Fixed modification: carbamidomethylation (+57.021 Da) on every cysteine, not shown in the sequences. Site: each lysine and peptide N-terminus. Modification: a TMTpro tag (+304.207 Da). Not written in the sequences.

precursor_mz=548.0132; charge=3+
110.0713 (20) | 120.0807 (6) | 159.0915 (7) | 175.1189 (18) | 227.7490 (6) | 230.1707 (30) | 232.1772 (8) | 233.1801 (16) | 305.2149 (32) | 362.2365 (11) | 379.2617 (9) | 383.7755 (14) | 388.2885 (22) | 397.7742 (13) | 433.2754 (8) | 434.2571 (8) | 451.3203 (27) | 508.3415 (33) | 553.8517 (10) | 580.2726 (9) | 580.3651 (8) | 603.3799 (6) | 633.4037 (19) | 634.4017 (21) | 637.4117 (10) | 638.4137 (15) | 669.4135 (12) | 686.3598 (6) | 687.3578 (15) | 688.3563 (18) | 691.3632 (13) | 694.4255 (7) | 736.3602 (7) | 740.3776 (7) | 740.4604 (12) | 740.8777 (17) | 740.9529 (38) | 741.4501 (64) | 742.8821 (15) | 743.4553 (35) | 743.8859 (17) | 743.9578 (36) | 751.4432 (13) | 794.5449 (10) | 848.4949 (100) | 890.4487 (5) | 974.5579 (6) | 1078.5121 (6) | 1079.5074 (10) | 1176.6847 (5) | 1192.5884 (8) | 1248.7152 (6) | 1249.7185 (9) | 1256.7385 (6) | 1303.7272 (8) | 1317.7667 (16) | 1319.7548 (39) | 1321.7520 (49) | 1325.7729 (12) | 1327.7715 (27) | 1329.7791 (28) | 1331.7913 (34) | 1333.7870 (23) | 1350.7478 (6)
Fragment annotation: {"451.3203": "y1 +K", "508.3415": "y2 +G", "694.4255": "y3 +W", "751.4432": "y4 +G", "848.4949": "y5 +P", "362.2365": "b1 +G", "794.5449": "b2 +K", "397.7742": "b2 2+", "159.0915": "Imm-W", "305.2149": "intact tag"}
Possible identities:
1) GKPGWGK | very high
Modifications: only the fixed ones; Elemental formula: C58[13C]21H127N13[15N]6O17; Theoretical neutral mass: 1641.0184 Da; Precursor error: -0.4 ppm; Bonds covered: 6 of 6; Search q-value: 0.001; Source protein: Nuclear respiratory factor 1 (NRF1, Q16656); Protein positions: 220-226; Residues whose order the peaks leave open: none

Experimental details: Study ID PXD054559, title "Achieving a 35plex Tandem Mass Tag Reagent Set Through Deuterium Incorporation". Sample species: Homo sapiens. Sample details: material: cells. Cleavage enzyme: trypsin. The method of fragmentation was HCD.